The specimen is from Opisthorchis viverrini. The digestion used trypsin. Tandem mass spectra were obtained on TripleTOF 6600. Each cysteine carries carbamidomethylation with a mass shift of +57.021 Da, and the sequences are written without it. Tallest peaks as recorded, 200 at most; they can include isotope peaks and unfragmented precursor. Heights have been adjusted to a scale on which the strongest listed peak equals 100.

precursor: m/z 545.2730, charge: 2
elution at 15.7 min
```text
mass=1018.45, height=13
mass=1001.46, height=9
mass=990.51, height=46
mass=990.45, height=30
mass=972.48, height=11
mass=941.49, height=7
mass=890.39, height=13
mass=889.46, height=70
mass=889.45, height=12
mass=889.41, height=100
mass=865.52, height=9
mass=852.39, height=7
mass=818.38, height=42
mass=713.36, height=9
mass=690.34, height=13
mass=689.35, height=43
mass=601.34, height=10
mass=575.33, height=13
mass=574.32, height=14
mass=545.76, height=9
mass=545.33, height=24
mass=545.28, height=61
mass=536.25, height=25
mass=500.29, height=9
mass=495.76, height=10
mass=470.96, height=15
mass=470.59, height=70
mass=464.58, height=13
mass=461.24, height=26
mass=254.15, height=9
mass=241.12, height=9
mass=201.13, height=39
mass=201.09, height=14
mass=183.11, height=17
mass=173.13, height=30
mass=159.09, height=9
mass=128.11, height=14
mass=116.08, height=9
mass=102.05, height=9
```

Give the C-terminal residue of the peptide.
Lysine, i.e. K.

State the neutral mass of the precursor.
Result 1088.531 Da; calc: (m/z − 1.00728) × 2.

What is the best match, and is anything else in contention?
{"VTAEDLDQAK": "99%"}

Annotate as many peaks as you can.
* 461.24 = y4
* 574.32 = y5
* 689.35 = y6
* 818.38 = y7
* 889.41 = y8
* 990.45 = y9
* 495.76 = y9 2+
* 201.13 = b2
* 972.48 = y9-H2O
* 183.11 = b2-H2O
* 254.15 = b3-H2O
* 173.13 = a2
* 536.25 = parent-H2O 2+
* 545.28 = parent 2+
* 201.09 = internal AE
* 102.05 = imm. E

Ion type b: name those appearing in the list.
b2.